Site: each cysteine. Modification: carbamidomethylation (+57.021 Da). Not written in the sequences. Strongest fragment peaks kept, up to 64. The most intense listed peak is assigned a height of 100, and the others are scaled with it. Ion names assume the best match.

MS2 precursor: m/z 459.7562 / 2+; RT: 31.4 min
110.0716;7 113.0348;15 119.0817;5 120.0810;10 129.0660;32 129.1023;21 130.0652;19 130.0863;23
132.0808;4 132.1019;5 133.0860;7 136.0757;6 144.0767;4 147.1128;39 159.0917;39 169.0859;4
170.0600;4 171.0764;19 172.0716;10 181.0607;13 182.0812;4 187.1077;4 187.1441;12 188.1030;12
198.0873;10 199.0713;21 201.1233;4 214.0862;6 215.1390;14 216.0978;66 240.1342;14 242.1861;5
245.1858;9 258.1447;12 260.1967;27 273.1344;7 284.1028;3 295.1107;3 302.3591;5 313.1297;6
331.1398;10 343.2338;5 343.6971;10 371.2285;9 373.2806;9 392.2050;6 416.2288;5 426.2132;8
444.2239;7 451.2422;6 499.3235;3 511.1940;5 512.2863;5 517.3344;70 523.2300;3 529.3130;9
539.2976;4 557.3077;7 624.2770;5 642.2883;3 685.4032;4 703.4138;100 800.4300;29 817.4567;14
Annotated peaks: 147.1128 [y1 +K]; 260.1967 [y2 +L]; 373.2806 [y3 +L]; 517.3344 [y5 +GS]; 703.4138 [y6 +W]; 817.4567 [y7 +N]; 216.0978 [b2 +TN]; 129.1023 [y1-H2O]; 130.0863 [y1-NH3]; 242.1861 [y2-H2O]; 499.3235 [y5-H2O]; 685.4032 [y6-H2O]; 343.6971 [y6-NH3^2]; 800.4300 [y7-NH3]; 198.0873 [b2-H2O]; 199.0713 [b2-NH3]; 642.2883 [b6-NH3]; 188.1030 [a2]; 451.2422 [precursor-NH3^2]; 201.1233 [int(SL)]; 240.1342 [int(GSL-H2O)]; 258.1447 [int(GSL)]; 313.1297 [int(WGS-H2O)]; 331.1398 [int(WGS)]; 371.2285 [int(GSLL)]; 444.2239 [int(WGSL)]; 159.0917 [immonium W]
Sequence: TNWGSLLK (prob. 99%)
PTMs: none
Calculated mass: 917.4971 Da
Precursor error: +0.8 ppm
Matched intensity: 66%
Bonds covered: 6 of 7
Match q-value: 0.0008
Precursor neutral mass: 917.498 Da

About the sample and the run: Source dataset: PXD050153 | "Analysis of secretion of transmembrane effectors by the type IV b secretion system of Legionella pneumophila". Biological source: Legionella pneumophila. Digestion was done with trypsin. Peptides were fragmented with HCD and the spectra were recorded on Q Exactive.